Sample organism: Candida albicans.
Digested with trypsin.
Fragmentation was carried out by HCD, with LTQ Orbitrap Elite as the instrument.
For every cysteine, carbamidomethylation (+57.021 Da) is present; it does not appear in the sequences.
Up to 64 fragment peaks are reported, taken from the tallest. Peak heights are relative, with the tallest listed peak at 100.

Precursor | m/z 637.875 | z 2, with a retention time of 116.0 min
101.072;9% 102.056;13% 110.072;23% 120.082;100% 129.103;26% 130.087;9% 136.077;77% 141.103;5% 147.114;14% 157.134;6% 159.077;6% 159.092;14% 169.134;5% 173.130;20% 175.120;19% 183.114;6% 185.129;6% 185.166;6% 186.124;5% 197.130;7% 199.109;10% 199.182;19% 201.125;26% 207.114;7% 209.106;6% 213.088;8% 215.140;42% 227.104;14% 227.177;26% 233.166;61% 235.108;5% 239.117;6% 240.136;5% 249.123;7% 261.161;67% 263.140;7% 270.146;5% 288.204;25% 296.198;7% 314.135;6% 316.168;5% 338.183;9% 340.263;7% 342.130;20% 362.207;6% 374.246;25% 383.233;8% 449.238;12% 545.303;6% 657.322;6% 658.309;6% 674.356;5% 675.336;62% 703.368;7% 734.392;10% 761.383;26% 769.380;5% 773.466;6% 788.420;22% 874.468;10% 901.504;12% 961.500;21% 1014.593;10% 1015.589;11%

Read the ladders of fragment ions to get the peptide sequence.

Given a precursor m/z of 637.875 and a charge of 2+, the neutral mass equals 1273.735 Da.

Series: y; read from: C-terminus; start: water plus a proton (19.018):
y1 147.114: +128.096 = K
y3 362.207: +215.093 = maybe N + T, or Q + S; order not shown
y4 449.238: +87.031 = S
y6 675.336: +226.098 = maybe E + P; order not shown
y7 788.420: +113.084 = L/I
y8 901.504: +113.084 = L/I
End of the y ladder to MH+: 373.24 = an unread stretch

b series, N-terminal residue first, counted from a proton (1.007):
b2 261.161: +260.154 = maybe F + L/I; order not shown
b3 374.246: +113.085 = L/I
b? 1014.593: +640.347 = an unread stretch
From: last b ion; to: whole peptide (MH+ - H2O); difference: 242.14 = maybe E + L/I, or K + N; order not shown

Between the cleavages of b 1014.593 and y 362.207, by the precursor mass: 101.05 = T
Between the cleavages of b 1014.593 and y 147.114, by the precursor mass: 114.04 = N

Result: <gap 260.154>LLL<gap 226.098>STNK, incomplete where a mass is shown. L = Leu or Ile.

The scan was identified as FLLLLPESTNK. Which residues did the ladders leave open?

260.154: FL, 260.152 by calculation
226.098: PE, 226.095 by calculation
Peptide mass: 1273.728 Da (calculated).

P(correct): 99%
Explained peaks: 102.056 -> imm E | 120.082 -> imm F | 129.103 -> y1-H2O | 130.087 -> y1-NH3 | 147.114 -> y1 | 233.166 -> a2 | 261.161 -> b2 | 314.135 -> int PES | 340.263 -> int LLL | 362.207 -> y3 | 374.246 -> b3 | 449.238 -> y4 | 657.322 -> y6-H2O | 658.309 -> y6-NH3 | 675.336 -> y6 | 788.420 -> y7 | 901.504 -> y8 | 1014.593 -> b9 | 1015.589 -> b9 13C
Likely interfering peptide: LSISISEAEVAR (2+, m/z 637.85): 175.120 -> y1 | 201.125 -> b2 | 674.356 -> y6 | 761.383 -> y7 | 874.468 -> y8 | 961.500 -> y9